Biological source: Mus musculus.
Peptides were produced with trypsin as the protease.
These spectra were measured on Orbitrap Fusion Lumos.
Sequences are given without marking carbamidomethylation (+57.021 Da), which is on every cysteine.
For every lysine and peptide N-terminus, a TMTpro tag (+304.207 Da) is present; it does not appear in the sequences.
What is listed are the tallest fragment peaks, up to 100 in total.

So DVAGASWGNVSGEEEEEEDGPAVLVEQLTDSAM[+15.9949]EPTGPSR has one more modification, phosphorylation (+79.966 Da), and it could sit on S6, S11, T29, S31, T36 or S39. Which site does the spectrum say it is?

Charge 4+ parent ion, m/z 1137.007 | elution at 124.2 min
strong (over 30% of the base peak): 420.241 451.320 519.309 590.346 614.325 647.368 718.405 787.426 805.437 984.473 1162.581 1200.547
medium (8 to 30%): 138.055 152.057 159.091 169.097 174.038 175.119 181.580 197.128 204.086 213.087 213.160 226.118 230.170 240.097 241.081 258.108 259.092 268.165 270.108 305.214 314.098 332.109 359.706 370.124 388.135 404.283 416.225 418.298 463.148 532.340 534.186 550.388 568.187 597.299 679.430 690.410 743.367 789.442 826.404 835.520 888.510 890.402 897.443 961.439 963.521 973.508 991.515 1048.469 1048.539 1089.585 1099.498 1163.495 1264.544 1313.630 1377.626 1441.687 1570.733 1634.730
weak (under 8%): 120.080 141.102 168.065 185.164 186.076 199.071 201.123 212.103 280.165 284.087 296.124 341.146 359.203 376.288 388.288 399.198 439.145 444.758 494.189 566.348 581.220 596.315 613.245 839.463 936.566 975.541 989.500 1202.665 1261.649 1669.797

DVAGASWGNVS[+79.9663]GEEEEEEDGPAVLVEQLTDSAM[+15.9949]EPTGPSR, modified at S11. On the basis of b6 at 805.437, b7 at 991.515 and b9 at 1162.581, the site that fits is S11, not S6. Agreement with y12 at 1264.544, y13 at 1377.626 and y15 at 1634.730 is found for S11 but not for T29. Looking at y11 at 1163.495, y12 at 1264.544 and y13 at 1377.626, the match is with S11, not with S31.

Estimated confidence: 99%
Ions assigned: 614.325 -> y6; 718.405 -> b5; 805.437 -> b6; 1200.547 -> y12-64; 647.368 -> b4; 590.346 -> b3; 984.473 -> y10-64; 787.426 -> b6-18; 420.241 -> b1; 519.309 -> b2; 1162.581 -> b9; 973.508 -> b7-18; 241.081 -> internal EE-18; 1264.544 -> y12; 416.225 -> y4; 159.091 -> imm(W); 1313.630 -> y13-64; 743.367 -> y7; 1570.733 -> y15-64; 690.410 -> a5; 259.092 -> internal EE; 991.515 -> b7; 305.214 -> intact tag; 1163.495 -> y11; 1377.626 -> y13; 1048.539 -> b8; 169.097 -> internal PA; 1441.687 -> y14-64; 1099.498 -> y11-64; 268.165 -> internal PAV; 258.108 -> internal EQ; 826.404 -> y8-64; 1048.469 -> y10; 175.119 -> y1; 1634.730 -> y15; 597.299 -> y6-17; 370.124 -> internal EEE-18; 897.443 -> y9-64; 226.118 -> internal GPA; 963.521 -> a7; 240.097 -> internal EQ-18; 961.439 -> y9; 270.108 -> internal DGP; 388.135 -> internal EEE; 213.160 -> internal VL; 890.402 -> y8; 596.315 -> y6-18; 399.198 -> y4-17; 359.203 -> y3; 1669.797 -> y16-64; 1261.649 -> b10; 341.146 -> internal DGPA; 185.164 -> internal VL-28; 141.102 -> internal PA-28